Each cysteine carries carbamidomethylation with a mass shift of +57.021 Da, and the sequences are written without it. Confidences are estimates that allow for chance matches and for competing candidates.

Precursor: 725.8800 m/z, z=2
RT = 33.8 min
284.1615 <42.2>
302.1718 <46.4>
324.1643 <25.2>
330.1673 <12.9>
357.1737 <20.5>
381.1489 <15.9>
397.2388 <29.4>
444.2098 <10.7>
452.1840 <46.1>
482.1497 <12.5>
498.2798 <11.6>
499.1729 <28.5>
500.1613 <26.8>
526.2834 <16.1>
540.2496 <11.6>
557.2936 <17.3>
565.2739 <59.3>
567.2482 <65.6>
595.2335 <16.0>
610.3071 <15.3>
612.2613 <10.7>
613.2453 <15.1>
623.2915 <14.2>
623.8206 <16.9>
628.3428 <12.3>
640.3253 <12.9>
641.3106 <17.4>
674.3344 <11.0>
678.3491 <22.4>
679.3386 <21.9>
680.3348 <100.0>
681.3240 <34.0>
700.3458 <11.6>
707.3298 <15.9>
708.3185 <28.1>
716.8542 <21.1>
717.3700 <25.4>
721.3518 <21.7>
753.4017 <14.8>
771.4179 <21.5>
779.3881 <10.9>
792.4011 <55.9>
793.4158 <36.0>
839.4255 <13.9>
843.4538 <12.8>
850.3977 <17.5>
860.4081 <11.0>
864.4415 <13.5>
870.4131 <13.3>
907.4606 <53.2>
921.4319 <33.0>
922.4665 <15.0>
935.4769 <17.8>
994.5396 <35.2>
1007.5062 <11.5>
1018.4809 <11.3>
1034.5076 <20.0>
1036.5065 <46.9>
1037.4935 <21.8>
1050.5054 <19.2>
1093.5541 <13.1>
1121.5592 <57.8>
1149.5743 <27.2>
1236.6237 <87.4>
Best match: TLSLENLIDQHAP, 0.99
Molecular formula: C63H103N17O22
Monoisotopic mass: 1449.7464 Da
Precursor mass error: -0.6 ppm
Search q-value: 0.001
Protein: SpoVR-like protein (MXAN_5828, Q1D058)
Protein positions: 156-168
Protein's organism: Myxococcus xanthus
Observed mass: 1449.745 Da
Termini: one end was not made by the enzyme
Stretches of unproven order: T1-L2, D9-Q10, H11-P13
Fragment assignments: 324.1643 y3 +HAP | 567.2482 y5 +DQ | 680.3348 y6 +I | 793.4158 y7 +L | 907.4606 y8 +N | 1036.5065 y9 +E | 1149.5743 y10 +L | 1236.6237 y11 +S | 302.1718 b3 +TLS | 771.4179 b7 | 1018.4809 y9-H2O | 610.3071 y11-NH3^2 | 284.1615 b3-H2O | 397.2388 b4-H2O | 526.2834 b5-H2O | 640.3253 b6-H2O | 641.3106 b6-NH3 | 753.4017 b7-H2O | 623.8206 b11-H2O^2 | 717.3700 parent-NH3^2 | 330.1673 internal SLE | 357.1737 internal LEN | 381.1489 internal DQH | 444.2098 internal SLEN | 452.1840 internal DQHA

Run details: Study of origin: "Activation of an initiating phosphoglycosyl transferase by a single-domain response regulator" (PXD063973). The sample originates from Myxococcus xanthus DK 1622. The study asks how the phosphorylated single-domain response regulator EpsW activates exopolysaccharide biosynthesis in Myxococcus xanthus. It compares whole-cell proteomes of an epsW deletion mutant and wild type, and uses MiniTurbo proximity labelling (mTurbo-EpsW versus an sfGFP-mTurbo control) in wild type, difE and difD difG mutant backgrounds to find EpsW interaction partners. Protease used: trypsin. Tandem mass spectra were obtained on Orbitrap Exploris 480 by means of HCD fragmentation.